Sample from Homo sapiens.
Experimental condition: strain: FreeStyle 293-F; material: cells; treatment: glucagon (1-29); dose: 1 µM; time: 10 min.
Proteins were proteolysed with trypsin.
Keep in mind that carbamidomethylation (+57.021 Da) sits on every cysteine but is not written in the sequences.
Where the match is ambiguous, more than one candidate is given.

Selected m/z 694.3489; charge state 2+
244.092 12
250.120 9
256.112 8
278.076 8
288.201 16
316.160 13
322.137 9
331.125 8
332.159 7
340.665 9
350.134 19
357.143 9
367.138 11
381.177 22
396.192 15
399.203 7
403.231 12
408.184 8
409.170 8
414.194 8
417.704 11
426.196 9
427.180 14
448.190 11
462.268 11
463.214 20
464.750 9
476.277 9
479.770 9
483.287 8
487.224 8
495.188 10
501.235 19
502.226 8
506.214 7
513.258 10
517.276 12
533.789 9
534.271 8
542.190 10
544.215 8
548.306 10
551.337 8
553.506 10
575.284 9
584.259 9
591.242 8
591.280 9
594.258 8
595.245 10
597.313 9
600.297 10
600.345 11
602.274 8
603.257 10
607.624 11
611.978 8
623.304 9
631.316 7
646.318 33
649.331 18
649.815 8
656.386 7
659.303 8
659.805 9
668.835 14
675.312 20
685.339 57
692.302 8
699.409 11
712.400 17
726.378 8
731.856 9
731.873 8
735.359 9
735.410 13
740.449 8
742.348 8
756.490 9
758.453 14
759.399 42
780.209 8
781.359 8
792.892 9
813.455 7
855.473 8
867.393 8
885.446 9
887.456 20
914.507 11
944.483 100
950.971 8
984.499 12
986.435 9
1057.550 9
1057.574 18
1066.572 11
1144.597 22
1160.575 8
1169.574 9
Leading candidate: QDSIGQLENDLR (prob. 99%)
Modified residues: none
Formula: C56H94N18O23
Explained intensity: 32%
Source protein: Alpha-internexin (INA, Q16352)
Organism: Homo sapiens
Precursor neutral mass: 1386.683 Da
Specificity: one end was not made by the enzyme
Residues the ladder does not order: Q1-D2, L11-R12
Ion assignments:
944.483	y8
685.339	p-18^2
759.399	y6
646.318	y5
1144.597	y10
887.456	y7
501.235	b5
1057.574	y9
288.201	y2
427.180	b4-17
403.231	y3
517.276	y4
244.092	b2
426.196	b4-18
331.125	b3